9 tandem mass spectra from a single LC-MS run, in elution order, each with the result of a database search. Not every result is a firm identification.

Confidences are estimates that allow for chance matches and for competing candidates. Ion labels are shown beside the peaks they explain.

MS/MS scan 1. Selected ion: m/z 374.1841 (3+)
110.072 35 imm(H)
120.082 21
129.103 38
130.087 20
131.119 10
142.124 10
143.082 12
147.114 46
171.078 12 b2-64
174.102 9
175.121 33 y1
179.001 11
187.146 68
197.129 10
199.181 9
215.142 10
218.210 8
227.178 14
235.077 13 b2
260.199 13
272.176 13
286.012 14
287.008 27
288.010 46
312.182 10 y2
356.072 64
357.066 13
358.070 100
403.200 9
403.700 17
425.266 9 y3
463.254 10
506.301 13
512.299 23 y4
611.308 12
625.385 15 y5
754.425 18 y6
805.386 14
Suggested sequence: M[+15.9949]SMEISIHR as its M+1 isotope [85%]; MSM[+15.9949]EISIHR as its M+1 isotope [10%]
The peaks do not settle the modification site.
Modifications: oxidation on M1
Calculated monoisotopic mass: 1118.5213 Da

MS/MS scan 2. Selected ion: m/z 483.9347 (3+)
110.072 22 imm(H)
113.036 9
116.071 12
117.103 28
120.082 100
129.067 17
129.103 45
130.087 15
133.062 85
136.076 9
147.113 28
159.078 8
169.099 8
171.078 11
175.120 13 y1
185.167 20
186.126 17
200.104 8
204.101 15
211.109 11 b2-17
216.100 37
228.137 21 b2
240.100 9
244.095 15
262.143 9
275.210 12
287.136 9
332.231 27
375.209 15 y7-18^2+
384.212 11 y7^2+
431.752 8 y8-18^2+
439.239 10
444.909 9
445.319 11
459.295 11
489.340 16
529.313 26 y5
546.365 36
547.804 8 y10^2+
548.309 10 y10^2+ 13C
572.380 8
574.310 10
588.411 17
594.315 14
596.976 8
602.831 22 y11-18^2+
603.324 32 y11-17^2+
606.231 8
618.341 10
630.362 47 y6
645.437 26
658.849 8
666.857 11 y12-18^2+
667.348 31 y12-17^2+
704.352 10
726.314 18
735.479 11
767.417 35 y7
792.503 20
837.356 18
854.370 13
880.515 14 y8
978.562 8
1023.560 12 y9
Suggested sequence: VQQAE[+14.0157]LHTGSLPR [90%]
Modifications: methylation on E5
Calculated monoisotopic mass: 1448.7736 Da

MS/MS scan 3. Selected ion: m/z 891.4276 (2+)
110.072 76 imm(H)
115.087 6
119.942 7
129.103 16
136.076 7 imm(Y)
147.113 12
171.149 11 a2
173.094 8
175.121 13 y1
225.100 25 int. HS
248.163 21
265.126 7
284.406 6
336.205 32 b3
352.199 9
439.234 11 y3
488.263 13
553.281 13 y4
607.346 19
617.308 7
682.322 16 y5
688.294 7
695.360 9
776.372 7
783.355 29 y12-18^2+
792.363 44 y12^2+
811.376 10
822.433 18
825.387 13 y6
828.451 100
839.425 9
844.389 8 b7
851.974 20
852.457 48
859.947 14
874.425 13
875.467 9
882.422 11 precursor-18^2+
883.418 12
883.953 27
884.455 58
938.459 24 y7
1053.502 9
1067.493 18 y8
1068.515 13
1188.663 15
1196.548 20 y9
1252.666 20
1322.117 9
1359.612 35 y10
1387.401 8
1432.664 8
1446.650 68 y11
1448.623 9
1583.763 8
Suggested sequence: VVHSYEELE[+14.0157]ENYTR [85%]
Modifications: methylation on E9
Calculated monoisotopic mass: 1780.8268 Da

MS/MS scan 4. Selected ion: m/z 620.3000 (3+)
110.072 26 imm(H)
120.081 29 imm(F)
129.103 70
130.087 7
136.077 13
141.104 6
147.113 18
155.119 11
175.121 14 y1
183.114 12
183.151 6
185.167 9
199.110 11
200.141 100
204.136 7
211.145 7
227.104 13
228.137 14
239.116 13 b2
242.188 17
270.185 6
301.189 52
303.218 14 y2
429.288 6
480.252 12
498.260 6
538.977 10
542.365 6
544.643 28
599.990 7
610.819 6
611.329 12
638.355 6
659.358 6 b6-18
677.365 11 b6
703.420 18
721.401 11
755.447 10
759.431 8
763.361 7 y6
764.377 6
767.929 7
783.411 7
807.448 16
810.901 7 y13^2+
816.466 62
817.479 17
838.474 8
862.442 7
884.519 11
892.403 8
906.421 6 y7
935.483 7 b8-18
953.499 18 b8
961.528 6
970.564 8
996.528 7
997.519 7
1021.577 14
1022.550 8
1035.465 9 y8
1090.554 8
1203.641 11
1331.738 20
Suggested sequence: HTPLVEFEE[+14.0157]EESDKR [45%]; HTPLVEFE[+14.0157]EEESDKR [20%]
The peaks do not settle the modification site.

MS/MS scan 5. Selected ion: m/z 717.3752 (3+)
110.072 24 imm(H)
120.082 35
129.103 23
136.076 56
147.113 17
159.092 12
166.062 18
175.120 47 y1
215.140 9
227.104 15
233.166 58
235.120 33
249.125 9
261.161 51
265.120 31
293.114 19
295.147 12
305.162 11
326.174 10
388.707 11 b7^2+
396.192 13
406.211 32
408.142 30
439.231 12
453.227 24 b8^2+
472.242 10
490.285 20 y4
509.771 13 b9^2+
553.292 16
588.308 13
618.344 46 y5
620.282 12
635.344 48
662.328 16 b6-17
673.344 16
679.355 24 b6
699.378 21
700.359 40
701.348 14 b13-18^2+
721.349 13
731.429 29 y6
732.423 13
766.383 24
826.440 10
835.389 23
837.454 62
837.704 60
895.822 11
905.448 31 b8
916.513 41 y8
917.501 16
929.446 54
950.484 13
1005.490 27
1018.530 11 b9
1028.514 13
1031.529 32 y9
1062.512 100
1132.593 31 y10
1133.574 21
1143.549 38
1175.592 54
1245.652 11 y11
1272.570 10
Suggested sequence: KIHN[+0.9840]ANPELTDGQIQAMLR [60%]; KIHNAN[+0.9840]PELTDGQIQAMLR [35%]
The peaks do not settle the modification site.

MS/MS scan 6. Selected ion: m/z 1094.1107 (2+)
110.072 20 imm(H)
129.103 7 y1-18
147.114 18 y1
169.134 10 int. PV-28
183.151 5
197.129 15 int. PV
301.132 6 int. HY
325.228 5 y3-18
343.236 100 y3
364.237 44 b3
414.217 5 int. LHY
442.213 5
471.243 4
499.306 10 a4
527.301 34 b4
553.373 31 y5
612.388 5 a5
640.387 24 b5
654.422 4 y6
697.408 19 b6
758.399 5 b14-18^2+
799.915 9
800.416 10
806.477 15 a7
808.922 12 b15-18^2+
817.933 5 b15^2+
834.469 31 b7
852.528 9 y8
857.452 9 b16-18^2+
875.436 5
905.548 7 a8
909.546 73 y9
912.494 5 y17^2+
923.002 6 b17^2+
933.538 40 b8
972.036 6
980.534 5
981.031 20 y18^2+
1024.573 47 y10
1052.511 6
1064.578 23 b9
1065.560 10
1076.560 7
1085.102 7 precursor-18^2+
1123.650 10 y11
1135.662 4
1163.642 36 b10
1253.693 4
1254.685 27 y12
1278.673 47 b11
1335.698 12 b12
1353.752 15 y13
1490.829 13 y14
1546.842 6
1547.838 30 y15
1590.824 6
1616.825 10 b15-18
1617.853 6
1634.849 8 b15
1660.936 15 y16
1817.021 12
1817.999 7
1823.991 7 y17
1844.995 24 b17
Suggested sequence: LLHYLGHVMVN[+0.9840]GPTTPIPVK [99%]
Modifications: deamidation on N11
Calculated monoisotopic mass: 2186.1922 Da

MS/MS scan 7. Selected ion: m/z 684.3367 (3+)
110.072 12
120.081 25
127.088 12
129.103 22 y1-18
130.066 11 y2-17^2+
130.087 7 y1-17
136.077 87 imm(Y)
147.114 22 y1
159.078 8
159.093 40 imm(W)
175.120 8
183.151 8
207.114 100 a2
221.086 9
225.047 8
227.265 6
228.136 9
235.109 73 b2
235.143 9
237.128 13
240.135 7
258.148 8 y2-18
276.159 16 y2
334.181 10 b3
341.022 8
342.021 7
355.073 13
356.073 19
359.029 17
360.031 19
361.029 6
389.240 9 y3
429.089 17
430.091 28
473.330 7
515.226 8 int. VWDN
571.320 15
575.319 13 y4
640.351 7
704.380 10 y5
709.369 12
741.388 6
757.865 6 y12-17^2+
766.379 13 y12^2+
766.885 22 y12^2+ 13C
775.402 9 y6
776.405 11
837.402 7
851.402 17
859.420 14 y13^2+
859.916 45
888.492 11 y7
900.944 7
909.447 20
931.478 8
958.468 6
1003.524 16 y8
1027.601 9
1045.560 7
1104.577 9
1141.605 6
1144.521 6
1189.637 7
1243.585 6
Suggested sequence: AYVWDNNK[+57.0215]DLAEWLEK [40%]; AYVWD[+57.0215]NNKDLAEWLEK [30%]
The peaks do not settle the modification site.

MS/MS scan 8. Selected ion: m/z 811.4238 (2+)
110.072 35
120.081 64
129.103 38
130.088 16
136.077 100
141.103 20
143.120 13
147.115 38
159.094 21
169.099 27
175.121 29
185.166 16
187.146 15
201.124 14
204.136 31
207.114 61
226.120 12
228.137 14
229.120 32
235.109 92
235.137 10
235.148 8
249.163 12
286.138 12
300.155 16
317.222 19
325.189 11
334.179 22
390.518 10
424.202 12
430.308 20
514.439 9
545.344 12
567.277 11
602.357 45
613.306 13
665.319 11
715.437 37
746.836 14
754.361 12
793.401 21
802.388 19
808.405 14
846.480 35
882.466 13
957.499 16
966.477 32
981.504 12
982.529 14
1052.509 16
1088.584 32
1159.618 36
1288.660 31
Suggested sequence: unassigned

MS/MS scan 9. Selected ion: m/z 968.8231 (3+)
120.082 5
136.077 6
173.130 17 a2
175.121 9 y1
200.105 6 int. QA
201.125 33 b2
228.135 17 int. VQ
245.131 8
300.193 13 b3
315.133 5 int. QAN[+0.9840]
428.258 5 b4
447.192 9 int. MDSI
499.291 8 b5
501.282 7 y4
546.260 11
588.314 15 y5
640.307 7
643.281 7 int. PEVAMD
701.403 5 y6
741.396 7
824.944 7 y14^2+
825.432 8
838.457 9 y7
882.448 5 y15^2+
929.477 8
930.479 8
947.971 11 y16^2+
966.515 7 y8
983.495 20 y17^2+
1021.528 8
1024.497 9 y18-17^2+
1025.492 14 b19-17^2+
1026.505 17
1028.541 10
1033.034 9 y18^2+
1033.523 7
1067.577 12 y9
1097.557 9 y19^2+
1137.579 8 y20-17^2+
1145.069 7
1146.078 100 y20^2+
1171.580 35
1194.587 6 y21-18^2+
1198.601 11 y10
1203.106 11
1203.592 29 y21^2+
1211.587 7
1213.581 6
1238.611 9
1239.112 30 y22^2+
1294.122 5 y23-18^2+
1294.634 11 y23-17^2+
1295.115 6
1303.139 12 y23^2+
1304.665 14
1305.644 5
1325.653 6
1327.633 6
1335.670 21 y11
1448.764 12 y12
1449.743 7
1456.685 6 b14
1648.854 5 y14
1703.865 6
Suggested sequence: SLVQAN[+0.9840]PEVAMDSIIHMTQHISPTQR [98%]
Modifications: deamidation on N6
Calculated monoisotopic mass: 2903.4270 Da

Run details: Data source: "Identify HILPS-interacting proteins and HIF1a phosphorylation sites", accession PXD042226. Sample from Homo sapiens. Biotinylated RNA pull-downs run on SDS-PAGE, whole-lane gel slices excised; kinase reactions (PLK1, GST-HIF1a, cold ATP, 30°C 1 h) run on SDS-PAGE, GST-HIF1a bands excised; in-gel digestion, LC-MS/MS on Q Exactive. Recorded for this sample: material: RNA pull-down eluate; treatment: bait: biotinylated sense HILPS RNA. Protease: trypsin. Peptides were fragmented with HCD and the spectra were recorded on Q Exactive.